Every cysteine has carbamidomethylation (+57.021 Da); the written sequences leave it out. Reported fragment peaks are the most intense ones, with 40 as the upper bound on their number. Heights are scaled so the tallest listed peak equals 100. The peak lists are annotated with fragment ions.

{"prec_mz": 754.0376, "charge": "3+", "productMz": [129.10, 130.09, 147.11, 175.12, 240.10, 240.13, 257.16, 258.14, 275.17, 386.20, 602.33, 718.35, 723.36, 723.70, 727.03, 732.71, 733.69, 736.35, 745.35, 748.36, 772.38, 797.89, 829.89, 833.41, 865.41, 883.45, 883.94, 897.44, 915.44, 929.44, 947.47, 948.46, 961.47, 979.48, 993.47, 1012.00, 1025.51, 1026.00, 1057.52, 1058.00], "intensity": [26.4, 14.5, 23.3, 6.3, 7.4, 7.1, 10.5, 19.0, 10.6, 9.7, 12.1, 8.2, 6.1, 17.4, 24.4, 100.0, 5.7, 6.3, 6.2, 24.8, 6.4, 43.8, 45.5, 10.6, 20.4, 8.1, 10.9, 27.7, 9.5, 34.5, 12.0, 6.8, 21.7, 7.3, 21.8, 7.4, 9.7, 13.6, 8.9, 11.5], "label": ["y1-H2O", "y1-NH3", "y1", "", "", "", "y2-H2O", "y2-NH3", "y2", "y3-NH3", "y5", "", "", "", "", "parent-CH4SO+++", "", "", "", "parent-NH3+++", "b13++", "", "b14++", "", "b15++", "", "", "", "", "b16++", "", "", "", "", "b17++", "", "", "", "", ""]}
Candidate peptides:
1. M(ox)QEEVVRREEAAVDAQQQK	highly likely, 90%
Formula: C91H154N30O35S; Share of listed intensity explained: 55%; Bond coverage: 6 of 18; Protein: Plectin (PLEC, Q15149); Location: 1534-1552; Precursor neutral mass: 2259.091 Da; Residues whose order the peaks leave open: M1-V13

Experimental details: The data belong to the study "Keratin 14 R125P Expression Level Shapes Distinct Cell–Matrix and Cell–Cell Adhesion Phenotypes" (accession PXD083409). Sample organism: Homo sapiens. The study asks how the expression level of the dominant keratin 14 R125P mutation, which causes epidermolysis bullosa simplex, reshapes the adhesome and matrisome. Integrin adhesion complexes were isolated from isogenic human keratinocyte lines expressing defined ratios of wild-type and mutant K14 and quantified by label-free spectral-count proteomics. Cleaved with trypsin. MS instrument: Q Exactive HF.